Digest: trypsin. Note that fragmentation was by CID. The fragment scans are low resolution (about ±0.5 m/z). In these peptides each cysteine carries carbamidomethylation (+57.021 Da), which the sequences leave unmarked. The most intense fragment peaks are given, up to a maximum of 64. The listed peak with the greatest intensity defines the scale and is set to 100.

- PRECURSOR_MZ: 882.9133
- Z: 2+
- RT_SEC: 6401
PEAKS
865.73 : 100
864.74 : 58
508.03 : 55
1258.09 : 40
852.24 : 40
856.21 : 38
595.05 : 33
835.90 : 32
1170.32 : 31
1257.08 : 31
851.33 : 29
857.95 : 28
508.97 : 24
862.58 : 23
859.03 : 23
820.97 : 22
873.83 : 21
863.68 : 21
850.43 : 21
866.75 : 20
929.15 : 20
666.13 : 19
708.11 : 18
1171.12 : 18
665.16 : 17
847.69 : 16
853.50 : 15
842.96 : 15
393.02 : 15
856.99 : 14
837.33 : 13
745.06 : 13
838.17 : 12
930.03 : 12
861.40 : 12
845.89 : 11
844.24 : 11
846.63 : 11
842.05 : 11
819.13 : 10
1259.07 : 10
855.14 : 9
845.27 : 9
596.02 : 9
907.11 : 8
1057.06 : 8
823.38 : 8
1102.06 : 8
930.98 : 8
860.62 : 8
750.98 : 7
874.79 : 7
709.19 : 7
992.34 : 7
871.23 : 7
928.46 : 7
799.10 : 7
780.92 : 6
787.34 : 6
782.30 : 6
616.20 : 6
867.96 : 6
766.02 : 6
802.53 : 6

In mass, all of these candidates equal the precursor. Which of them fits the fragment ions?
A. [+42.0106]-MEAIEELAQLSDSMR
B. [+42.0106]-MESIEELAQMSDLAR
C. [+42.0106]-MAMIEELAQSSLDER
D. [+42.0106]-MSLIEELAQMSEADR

[+42.0106]-MEAIEELAQLSDSMR, option A.

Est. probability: 99%
Peak labels: {"y3": 393.02, "y4": 508.03, "y4 13C": 508.97, "y5": 595.05, "y5 13C": 596.02, "b5": 616.20, "y6": 708.11, "y6 13C": 709.19, "b6": 745.06, "y7-NH3": 819.13, "y7": 835.90, "parent-H2O^2": 873.83, "y8": 907.11, "b8": 929.15, "b8 13C": 930.03, "b10": 1170.32, "b10 13C": 1171.12}